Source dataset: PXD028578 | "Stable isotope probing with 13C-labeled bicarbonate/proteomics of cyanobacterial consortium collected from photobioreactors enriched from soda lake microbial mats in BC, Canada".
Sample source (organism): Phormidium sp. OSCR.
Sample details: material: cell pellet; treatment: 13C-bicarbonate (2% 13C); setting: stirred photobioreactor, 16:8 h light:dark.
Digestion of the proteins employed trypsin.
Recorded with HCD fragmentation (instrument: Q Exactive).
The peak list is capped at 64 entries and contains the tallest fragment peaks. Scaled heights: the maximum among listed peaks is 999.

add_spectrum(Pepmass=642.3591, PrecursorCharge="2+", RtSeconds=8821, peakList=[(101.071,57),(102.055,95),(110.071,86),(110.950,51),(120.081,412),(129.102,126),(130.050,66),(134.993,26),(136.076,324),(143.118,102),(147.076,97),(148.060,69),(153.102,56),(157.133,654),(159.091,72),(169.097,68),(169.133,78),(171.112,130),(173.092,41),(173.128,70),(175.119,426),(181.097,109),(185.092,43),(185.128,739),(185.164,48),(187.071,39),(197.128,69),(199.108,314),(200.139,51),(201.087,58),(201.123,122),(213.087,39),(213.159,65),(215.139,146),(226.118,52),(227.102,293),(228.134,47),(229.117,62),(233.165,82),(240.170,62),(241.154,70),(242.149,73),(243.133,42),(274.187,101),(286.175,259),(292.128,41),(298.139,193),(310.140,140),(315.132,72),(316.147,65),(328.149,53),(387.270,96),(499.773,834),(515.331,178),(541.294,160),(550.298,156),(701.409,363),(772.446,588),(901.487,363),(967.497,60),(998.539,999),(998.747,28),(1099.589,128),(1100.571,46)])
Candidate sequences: none found
Measured neutral mass: 1282.704 Da